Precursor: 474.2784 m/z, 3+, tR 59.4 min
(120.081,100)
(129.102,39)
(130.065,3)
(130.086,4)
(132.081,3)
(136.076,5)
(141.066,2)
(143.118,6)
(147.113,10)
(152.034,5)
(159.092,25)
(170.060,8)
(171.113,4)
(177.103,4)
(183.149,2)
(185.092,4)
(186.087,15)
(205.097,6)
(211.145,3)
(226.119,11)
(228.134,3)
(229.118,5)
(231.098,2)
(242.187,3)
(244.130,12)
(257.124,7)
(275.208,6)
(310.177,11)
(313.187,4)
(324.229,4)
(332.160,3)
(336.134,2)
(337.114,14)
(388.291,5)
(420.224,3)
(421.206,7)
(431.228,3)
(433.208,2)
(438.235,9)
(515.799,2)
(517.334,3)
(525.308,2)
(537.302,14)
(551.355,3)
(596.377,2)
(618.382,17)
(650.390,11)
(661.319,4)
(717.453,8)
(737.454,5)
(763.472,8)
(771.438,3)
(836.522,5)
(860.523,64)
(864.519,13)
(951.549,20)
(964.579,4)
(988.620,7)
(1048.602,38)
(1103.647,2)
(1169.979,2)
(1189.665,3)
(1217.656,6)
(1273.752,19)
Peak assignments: y1 at 147.113, y2 at 310.177, y3 at 438.235, y4 at 537.302, y5 at 650.390, y6 at 763.472, y7 at 860.523, y8 at 988.620, y9 at 1103.647, y11 at 1273.752, b2 at 205.097, b4 at 433.208, b7 at 771.438, y1-H2O at 129.102, y1-NH3 at 130.086, y3-H2O at 420.224, y3-NH3 at 421.206, a2 at 177.103, internal GL-CO at 143.118, internal GL at 171.113, internal PL-CO at 183.149, internal PL at 211.145, internal VQ at 228.134, internal LD at 229.118, internal DK at 244.130, internal PLI at 324.229, internal PLIVQ at 551.355, imm. F at 120.081, imm. Y at 136.076
Assignment: FGLDKPLIVQYK
Confidence: almost certain
Alternatives: none found
Mods: none | Chemical formula: C69H109N15O17 | Calculated mass: 1419.8126 Da | Error: +0.6 ppm | Share of listed intensity explained: 59% | Bonds covered: 11 of 11 | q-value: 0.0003 | Precursor neutral mass: 1419.813 Da | Residues whose order the peaks leave open: none
Another precursor seems to contribute: GQWPSFVTEIKK (3+, m/z 473.93): b2 at 186.087, y2 at 275.208, y3 at 388.291, y4 at 517.334, y5 at 618.382, y6 at 717.453, y7 at 864.519, y8 at 951.549, y9 at 1048.602

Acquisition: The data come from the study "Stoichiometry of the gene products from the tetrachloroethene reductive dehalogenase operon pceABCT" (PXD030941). Cell-free extracts and soluble and membrane fractions from cultures grown on H2 with tetrachloroethene were analysed by discovery shotgun proteomics. These runs guided peptide selection for a targeted, heavy-peptide quantification. The peptides result from digestion with trypsin. The measurements were made on Orbitrap Exploris 480.